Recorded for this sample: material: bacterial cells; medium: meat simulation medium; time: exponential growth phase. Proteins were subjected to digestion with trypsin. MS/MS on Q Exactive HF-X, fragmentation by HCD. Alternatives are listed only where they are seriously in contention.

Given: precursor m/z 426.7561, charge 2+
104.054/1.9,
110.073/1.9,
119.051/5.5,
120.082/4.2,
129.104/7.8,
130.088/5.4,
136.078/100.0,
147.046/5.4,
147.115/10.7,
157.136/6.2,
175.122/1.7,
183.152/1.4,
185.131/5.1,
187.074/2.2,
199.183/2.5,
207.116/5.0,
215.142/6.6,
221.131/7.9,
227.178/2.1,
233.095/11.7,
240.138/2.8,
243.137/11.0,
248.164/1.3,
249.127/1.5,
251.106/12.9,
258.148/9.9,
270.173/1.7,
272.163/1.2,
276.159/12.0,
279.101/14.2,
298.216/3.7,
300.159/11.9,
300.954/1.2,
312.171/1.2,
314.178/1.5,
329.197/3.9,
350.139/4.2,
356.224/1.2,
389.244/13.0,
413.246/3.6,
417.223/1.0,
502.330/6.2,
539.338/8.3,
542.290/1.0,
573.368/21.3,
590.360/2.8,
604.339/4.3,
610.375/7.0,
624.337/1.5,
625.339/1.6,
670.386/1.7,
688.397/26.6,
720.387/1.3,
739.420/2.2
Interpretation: IEAPIPGR (fairly high)
Modified residues: none
Monoisotopic mass: 851.4865 Da
Matched intensity: 11%
Bonds covered: 5 of 7
Precursor neutral mass: 851.498 Da
Order not fixed by the main ion series: P4-I5, P6-G7
Peak annotations: 175.122 = y1, 329.197 = y3, 539.338 = y5, 270.173 = y5^2, 610.375 = y6, 739.420 = y7, 243.137 = b2, 314.178 = b3, 312.171 = y3-17, 215.142 = a2
Another precursor seems to contribute: YDALLEK (2+, m/z 426.23): 147.115 = y1, 276.159 = y2, 279.101 = b2, 350.139 = b3, 389.244 = y3, 502.330 = y4, 573.368 = y5, 688.397 = y6